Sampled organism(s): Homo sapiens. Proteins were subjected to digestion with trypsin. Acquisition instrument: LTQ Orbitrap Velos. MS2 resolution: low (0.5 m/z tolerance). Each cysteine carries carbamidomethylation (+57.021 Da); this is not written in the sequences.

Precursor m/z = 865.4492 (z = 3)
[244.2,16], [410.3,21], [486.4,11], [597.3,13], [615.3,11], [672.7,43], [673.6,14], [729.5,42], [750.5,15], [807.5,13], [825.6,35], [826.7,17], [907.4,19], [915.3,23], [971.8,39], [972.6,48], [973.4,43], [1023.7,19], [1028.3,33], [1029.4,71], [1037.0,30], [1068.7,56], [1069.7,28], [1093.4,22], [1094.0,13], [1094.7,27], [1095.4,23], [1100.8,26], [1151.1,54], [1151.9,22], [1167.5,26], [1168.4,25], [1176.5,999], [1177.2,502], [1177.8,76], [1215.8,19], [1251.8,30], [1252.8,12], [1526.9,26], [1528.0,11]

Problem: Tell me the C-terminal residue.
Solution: K (lysine).

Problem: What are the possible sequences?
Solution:
1. FFDLQMQLLDKFPIEGGQKDPK (confidence 0.99)

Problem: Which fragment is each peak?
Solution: 729.5 -> y7 | 971.8 -> y9 | 1068.7 -> y10 | 1215.8 -> y11 | 972.6 -> y17(2+) | 1037.0 -> y18(2+) | 1093.4 -> y19(2+) | 410.3 -> b3 | 1023.7 -> b8 | 1251.8 -> b10 | 1526.9 -> b12 | 1176.5 -> b20(2+) | 1069.7 -> y10 isotope | 1252.8 -> b10 isotope | 1528.0 -> b12 isotope

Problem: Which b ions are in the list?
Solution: b3, b8, b10, b12 and b20.

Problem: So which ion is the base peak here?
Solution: The peak at m/z 1176.5 belongs to b20(2+), i.e. the first 20 residues (FFDLQMQLLDKFPIEGGQKD), charge 2+.